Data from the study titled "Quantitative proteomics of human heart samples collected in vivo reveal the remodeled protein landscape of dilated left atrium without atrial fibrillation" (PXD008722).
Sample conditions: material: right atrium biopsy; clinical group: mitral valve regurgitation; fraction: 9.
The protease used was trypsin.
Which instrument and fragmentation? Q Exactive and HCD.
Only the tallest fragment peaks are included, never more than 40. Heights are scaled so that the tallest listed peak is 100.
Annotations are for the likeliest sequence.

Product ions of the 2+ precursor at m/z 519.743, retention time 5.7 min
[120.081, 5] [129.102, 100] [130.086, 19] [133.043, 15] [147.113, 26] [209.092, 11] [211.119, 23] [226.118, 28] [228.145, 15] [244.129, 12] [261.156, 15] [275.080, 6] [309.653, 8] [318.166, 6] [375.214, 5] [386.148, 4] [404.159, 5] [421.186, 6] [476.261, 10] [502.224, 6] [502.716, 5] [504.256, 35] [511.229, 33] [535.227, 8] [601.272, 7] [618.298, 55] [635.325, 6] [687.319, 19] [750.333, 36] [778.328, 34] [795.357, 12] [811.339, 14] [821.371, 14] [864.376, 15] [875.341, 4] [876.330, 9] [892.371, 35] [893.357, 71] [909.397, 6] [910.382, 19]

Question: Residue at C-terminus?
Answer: K = lysine.

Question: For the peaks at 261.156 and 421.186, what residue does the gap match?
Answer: A gap of 160.030 fits cysteine (C) with carbamidomethylation, residue mass 160.031.

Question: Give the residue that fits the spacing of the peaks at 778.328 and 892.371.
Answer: The gap comes to 114.043. The residue that fits is asparagine (N), residue mass 114.043.

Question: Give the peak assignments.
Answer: 147.113 = y1 | 261.156 = y2 | 421.186 = y3 | 535.227 = y4 | 811.339 = y6 | 228.145 = b2 | 375.214 = b3 | 504.256 = b4 | 618.298 = b5 | 309.653 = b5²⁺ | 778.328 = b6 | 892.371 = b7 | 129.102 = y1-H2O | 130.086 = y1-NH3 | 244.129 = y2-NH3 | 404.159 = y3-NH3 | 211.119 = b2-NH3 | 601.272 = b5-NH3 | 875.341 = b7-NH3 | 476.261 = a4 | 750.333 = a6 | 864.376 = a7 | 511.229 = precursor-NH3²⁺ | 275.080 = NC(cam) internal | 120.081 = imm. F | 133.043 = imm. C(cam)

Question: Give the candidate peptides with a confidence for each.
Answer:
- ARFENC(cam)NK (0.99)

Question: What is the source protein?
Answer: Beta-taxilin (TXLNB, Q8N3L3), residues 407 to 414.

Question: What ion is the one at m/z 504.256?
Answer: m/z 504.256 corresponds to b4, i.e. the first 4 residues (ARFE), charge 1+.

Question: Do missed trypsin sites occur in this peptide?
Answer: Number missed: 1, directly after R2.